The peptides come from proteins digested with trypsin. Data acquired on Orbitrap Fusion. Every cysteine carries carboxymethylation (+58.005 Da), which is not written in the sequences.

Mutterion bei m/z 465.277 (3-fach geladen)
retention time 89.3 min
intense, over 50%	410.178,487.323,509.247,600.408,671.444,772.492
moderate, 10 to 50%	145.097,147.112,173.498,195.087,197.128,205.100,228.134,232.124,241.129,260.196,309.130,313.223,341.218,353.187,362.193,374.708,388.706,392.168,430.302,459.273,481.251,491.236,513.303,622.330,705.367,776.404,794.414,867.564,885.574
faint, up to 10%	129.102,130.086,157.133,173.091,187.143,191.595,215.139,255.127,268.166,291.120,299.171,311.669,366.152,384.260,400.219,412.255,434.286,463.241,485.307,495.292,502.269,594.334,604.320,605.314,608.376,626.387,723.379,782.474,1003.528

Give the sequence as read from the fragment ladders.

With m/z 465.277 and charge 3+, the precursor has a neutral mass of 1392.809 Da.

From the C-terminus, the y series, with water plus one proton (19.018) as its origin:
y1 147.112: +128.094 = K
y2 260.196: +113.084 = L/I
y4 430.302: +170.106 = a mass that would fit A + V, or G + L/I
y5 487.323: +57.021 = G
y6 600.408: +113.085 = L/I
y7 671.444: +71.036 = A
y8 772.492: +101.048 = T
y9 885.574: +113.082 = L/I
Step from the last y ion to MH+: 508.24 = a gap (residues unknown)

b-ion series, N-terminus onward, starting at 1.007 (a proton):
b2 195.087: +194.080 = a mass that would fit G + H
b3 309.130: +114.043 = N
b4 410.178: +101.048 = T
b5 509.247: +99.069 = V
b6 622.330: +113.083 = L/I
b7 723.379: +101.049 = T
b8 794.414: +71.035 = A

These steps get as far as [gap 194.080]NTVLTALG[gap 170.106]LK, leaving the gaps open. Leu and Ile weigh the same, so both are written L.

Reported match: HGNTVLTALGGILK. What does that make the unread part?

194.080: HG, 194.080 by calculation
170.106: GI, 170.106 by calculation
Peptide mass: 1392.809 Da (calculated).

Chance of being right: 99%
Peak assignments: y1 at 147.112, y2 at 260.196, y3^2+ at 187.143, y4 at 430.302, y5 at 487.323, y6 at 600.408, y7 at 671.444, y8 at 772.492, y9 at 885.574, b2 at 195.087, b3 at 309.130, b4 at 410.178, b5 at 509.247, b5^2+ at 255.127, b6 at 622.330, b6^2+ at 311.669, b7 at 723.379, b7^2+ at 362.193, b8 at 794.414, y1-18 at 129.102, y1-17 at 130.086, y9-18 at 867.564, y9-18^2+ at 434.286, b3-18 at 291.120, b4-18 at 392.168, b5-18 at 491.236, b6-18 at 604.320, b7-18 at 705.367, b7-18^2+ at 353.187, b8-18 at 776.404, b8-18^2+ at 388.706, b11-18 at 1003.528, b11-18^2+ at 502.269, a5 at 481.251, a6 at 594.334, p-18^3+ at 459.273, int TA-28 at 145.097, int TA at 173.091, int LT-18 at 197.128, int LT at 215.139, int LGG at 228.134, int ALGG at 299.171, int LGGI at 341.218